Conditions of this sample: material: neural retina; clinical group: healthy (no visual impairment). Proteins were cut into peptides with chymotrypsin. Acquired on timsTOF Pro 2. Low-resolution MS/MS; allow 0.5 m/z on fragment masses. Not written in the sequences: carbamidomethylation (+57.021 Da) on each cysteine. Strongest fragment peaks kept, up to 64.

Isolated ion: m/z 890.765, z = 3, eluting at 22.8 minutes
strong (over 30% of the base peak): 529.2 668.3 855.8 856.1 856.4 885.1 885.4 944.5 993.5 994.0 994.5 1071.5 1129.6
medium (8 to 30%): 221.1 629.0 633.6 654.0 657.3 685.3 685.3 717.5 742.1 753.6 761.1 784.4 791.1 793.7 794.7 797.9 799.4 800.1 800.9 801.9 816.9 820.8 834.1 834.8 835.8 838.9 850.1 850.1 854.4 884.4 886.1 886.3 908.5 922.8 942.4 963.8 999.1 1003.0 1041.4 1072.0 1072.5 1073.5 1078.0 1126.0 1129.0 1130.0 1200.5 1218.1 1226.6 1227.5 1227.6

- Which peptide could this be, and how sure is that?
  {"GNNQDGVVASQPARVVDEREQMAIS": "99%"}

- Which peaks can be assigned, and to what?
  529.2 b5; 685.3 b7; 784.4 b8; 794.7 b22^3; 800.9 y14^2; 834.1 y23^3; 834.8 y7; 854.4 b17^2; 856.1 b24^3 or y15-H2O^2; 885.1 precursor-H2O^3; 908.5 y16^2; 942.4 b10; 963.8 y8; 993.5 y18^2; 1071.5 y20^2; 1126.0 b21^2; 1129.6 y21^2

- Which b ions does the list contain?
  b5, b7, b8, b10, b17, b21 and b22.

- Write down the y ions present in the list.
  y7, y8, y14, y16, y18, y20, y21 and y23.

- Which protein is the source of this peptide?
  Synaptosomal-associated protein 25 (SNAP25, P60880), residues 106 to 130.

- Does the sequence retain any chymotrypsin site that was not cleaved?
  It has none.